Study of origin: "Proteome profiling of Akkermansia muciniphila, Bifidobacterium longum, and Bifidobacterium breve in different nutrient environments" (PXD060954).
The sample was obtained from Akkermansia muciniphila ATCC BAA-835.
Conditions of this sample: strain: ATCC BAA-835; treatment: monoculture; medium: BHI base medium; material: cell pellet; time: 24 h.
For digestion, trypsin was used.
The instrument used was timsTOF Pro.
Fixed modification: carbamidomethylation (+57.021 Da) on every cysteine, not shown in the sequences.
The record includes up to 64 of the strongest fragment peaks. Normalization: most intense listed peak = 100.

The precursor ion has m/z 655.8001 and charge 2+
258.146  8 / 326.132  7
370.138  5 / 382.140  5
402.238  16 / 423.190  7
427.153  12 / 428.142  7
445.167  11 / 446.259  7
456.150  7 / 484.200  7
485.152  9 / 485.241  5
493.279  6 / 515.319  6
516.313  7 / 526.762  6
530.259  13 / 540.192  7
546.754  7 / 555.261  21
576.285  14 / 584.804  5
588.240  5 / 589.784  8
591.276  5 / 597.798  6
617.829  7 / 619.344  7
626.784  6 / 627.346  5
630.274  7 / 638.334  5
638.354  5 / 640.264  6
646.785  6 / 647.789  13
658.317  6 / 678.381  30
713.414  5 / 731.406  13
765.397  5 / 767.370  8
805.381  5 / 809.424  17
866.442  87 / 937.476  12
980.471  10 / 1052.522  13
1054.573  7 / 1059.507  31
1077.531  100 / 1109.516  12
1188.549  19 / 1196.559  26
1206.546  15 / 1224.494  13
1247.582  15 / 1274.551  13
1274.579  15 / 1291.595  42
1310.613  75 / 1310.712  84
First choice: NSGN(deam)AGMYITGPK
Estimated probability: 0.85
Other contenders: none of these, probability 0.15
Mods: deamidation on N4 | Formula: C55H87N15O20S | Calculated mass: 1309.5973 Da | Precursor error: -8.8 ppm | Backbone bonds with an ion: 9 of 12 | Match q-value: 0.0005 | From protein: Carboxyl transferase (Amuc_0201, B2UM96) | Protein positions: 188-200 | Protein's organism: Akkermansia muciniphila
Fragment annotation: 402.238 -> y4, 427.153 -> b5-H2O, 428.142 -> b5-NH3, 445.167 -> b5, 515.319 -> y5, 526.762 -> y10(2+), 546.754 -> y11-NH3(2+), 555.261 -> y11(2+), 589.784 -> y12-H2O(2+), 678.381 -> y6, 809.424 -> y7, 866.442 -> y8, 937.476 -> y9, 1052.522 -> y10, 1109.516 -> y11, 1196.559 -> y12